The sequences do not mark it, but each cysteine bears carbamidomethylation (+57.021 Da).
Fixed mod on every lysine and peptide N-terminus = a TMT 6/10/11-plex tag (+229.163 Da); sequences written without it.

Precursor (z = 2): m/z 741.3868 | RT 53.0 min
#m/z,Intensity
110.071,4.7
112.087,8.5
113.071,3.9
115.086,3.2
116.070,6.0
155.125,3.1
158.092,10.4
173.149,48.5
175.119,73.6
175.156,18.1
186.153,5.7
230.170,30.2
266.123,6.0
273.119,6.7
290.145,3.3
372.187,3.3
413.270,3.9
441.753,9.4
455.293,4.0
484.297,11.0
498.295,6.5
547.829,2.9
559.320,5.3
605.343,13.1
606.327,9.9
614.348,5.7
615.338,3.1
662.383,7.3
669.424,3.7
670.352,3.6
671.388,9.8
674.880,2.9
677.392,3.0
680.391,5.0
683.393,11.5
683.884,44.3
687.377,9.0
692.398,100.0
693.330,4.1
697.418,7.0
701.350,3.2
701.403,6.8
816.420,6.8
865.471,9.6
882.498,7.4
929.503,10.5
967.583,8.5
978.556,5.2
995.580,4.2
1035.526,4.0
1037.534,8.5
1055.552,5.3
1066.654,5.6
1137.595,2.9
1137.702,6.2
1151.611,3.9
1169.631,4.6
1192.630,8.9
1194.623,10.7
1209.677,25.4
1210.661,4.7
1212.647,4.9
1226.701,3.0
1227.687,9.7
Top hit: S[Phospho]RIEQGIVDR
Probability: 99%
Formula: C56[13C]4H106N18[15N]O22P; Calculated mass: 1480.7602 Da; Precursor mass error: -0.8 ppm; Explained intensity: 52%; Cleavages seen: 6 of 9; Observed mass: 1480.759 Da; Residues whose order the peaks leave open: S1-R2, G6-V8
Peak identities: 692.398 -> parent-H3PO4 2+ | 175.119 -> y1 | 230.170 -> cleaved tag | 1209.677 -> b9-H3PO4 | 605.343 -> b9-H3PO4 2+ | 929.503 -> y8 | 158.092 -> y1-NH3 | 441.753 -> b6-H3PO4 2+ | 687.377 -> y6 | 1192.630 -> b8 | 112.087 -> imm. R-NH3 | 882.498 -> b6-H3PO4 | 697.418 -> b4-H3PO4 | 816.420 -> y7 | 273.119 -> y2-NH3 | 498.295 -> b7-H3PO4 2+ | 559.320 -> y5 | 995.580 -> b7-H3PO4 | 455.293 -> b2-H3PO4 | 670.352 -> y6-NH3 | 372.187 -> y3-NH3 | 290.145 -> y2 | 547.829 -> b8-H3PO4 2+

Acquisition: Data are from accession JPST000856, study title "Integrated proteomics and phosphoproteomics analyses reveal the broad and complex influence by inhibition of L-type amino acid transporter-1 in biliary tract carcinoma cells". Sample: Homo sapiens. Sample conditions: strain: HuCCT1; material: biliary tract cancer cells; extract: IMAC phosphopeptide enrichment. The protease here was trypsin. Spectrometer: Q Exactive.